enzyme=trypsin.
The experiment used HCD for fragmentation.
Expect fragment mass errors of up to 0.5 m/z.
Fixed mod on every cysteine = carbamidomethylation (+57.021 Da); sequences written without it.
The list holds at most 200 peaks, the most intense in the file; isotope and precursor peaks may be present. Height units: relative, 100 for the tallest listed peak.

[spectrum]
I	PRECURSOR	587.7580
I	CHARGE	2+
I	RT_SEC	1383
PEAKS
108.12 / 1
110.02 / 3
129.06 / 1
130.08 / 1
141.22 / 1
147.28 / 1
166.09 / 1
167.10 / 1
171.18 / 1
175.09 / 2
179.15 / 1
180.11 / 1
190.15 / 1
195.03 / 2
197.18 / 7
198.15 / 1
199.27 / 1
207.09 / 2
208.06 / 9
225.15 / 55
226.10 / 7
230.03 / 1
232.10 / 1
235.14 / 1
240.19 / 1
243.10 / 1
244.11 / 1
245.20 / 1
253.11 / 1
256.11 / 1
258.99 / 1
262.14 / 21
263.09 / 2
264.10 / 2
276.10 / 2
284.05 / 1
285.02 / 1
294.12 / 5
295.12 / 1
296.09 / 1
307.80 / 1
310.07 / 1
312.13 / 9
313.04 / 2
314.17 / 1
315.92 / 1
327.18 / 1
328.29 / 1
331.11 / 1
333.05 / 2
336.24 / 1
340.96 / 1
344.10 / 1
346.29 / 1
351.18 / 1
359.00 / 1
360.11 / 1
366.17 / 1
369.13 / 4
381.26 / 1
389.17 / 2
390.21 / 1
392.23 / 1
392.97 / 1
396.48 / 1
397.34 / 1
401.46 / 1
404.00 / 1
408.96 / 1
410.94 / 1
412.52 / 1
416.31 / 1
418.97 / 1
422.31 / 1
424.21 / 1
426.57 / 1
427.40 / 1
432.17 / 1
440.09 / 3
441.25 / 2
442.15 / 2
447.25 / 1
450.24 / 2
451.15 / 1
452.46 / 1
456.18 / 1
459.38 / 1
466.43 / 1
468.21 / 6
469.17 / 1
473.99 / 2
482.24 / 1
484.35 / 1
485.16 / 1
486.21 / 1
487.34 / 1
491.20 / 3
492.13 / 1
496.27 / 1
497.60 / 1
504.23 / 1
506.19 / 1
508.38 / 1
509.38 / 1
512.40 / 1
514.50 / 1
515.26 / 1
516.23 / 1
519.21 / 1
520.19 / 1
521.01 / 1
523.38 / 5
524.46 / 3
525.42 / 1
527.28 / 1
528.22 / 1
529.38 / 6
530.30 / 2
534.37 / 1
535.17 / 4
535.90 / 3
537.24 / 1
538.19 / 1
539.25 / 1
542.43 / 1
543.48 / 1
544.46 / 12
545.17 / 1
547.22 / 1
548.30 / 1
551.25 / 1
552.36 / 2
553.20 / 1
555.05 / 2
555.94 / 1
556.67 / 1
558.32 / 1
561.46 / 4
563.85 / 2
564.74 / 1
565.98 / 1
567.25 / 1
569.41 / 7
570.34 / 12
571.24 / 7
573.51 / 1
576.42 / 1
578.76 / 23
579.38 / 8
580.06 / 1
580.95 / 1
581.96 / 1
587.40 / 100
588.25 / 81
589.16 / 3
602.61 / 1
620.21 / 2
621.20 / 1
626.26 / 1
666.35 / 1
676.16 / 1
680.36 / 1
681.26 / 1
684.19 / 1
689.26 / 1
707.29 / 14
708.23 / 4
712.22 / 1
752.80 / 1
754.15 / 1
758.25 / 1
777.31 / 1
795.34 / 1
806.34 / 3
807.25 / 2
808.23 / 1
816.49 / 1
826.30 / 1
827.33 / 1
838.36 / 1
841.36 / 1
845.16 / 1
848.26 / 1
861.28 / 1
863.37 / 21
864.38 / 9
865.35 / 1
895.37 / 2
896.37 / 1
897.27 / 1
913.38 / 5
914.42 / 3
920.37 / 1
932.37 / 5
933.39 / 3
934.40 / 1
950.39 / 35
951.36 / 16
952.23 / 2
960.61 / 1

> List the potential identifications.
SHSGVSENDSR (99%)

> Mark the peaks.
110.02  H immonium
175.09  y1
197.18  a2
207.09  b2-H2O
208.06  b2-NH3
225.15  b2
262.14  y2
294.12  b3-H2O
312.13  b3
369.13  b4
450.24  b5-H2O
468.21  b5
469.17  b5 iso1
491.20  y4
492.13  y4 iso1
544.46  y10++
578.76  parent-H2O++
620.21  y5
621.20  y5 iso1
707.29  y6
708.23  y6 iso1
806.34  y7
807.25  y7 iso1
863.37  y8
864.38  y8 iso1
895.37  b9-H2O
896.37  b9-H2O iso1
913.38  b9
914.42  b9 iso1
932.37  y9-H2O
950.39  y9
951.36  y9 iso1